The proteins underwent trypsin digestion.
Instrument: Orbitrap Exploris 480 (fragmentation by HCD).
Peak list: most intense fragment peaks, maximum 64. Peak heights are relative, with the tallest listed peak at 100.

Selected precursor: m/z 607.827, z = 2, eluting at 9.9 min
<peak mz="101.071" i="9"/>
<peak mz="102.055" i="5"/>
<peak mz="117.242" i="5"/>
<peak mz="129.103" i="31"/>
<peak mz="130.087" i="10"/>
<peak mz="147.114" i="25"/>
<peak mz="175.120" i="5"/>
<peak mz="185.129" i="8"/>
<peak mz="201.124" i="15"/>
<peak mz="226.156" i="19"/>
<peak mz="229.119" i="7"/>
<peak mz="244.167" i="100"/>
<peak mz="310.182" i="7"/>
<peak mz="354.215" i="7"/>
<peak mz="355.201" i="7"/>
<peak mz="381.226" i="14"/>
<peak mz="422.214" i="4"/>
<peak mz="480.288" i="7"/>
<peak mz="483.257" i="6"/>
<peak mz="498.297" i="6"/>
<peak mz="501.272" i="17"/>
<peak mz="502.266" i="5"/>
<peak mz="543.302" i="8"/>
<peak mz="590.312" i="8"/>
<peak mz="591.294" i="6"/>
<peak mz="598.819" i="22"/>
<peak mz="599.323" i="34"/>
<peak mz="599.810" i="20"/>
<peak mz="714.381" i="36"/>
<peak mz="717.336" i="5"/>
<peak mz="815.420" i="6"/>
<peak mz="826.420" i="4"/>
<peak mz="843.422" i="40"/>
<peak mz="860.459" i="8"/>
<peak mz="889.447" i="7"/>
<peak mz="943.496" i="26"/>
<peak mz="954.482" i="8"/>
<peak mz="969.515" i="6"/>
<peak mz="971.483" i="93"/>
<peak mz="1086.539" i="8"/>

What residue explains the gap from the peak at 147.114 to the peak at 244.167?
It works out to 97.053, which fits proline (P) (residue mass 97.053).

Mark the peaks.
147.11	y1 +K
244.17	y2 +P
501.27	y4 +EQ
717.34	y6 +TD
543.30	y9²⁺ +VIR
229.12	b2 +EV
498.30	b4 +IR
714.38	b6 +TD
843.42	b7 +E
422.21	b7²⁺
971.48	b8 +Q
129.10	y1-H2O
130.09	y1-NH3
226.16	y2-H2O
354.22	y3-H2O
355.20	y3-NH3
483.26	y4-H2O
969.52	y8-NH3
480.29	b4-H2O
102.06	a1
201.12	a2
598.82	prec-H2O²⁺
101.07	Imm-Q

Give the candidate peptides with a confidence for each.
EVIRTDEQPK
Reliability: almost certain